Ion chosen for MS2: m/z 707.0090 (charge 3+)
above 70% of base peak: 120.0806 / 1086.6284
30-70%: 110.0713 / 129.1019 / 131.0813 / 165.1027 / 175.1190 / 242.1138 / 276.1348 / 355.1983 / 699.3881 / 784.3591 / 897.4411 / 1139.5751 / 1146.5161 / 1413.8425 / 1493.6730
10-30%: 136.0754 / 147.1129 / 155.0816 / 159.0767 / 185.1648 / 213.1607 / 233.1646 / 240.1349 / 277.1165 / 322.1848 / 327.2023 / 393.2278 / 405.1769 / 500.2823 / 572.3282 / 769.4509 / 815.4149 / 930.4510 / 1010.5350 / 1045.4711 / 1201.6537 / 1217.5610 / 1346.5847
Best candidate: SAPGSLIFEATDDDQHLFR (near certain)
Elemental formula: C93H139N25O32
Precursor error: +1.6 ppm
Explained intensity: 42%
Cleavages seen: 11 of 18
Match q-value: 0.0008
Measured neutral mass: 2118.005 Da
Stretches of unproven order: S1-A2, P3-I7, D14-Q15, H16-L17
Ions assigned: 175.12 = y1; 322.18 = y2; 572.33 = y4; 815.41 = y6; 930.45 = y7; 1045.47 = y8; 1146.52 = y9; 1217.56 = y10; 1346.58 = y11; 1493.67 = y12; 159.08 = b2; 131.08 = a2; 242.11 = internal-PGS; 355.20 = internal-PGSL; 110.07 = immonium H; 120.08 = immonium F

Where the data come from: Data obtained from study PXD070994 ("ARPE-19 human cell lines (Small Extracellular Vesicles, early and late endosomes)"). Source organism: Homo sapiens. The sample: strain: ARPE-19; material: small extracellular vesicles. Digested with trypsin. Data acquired on Q Exactive HF.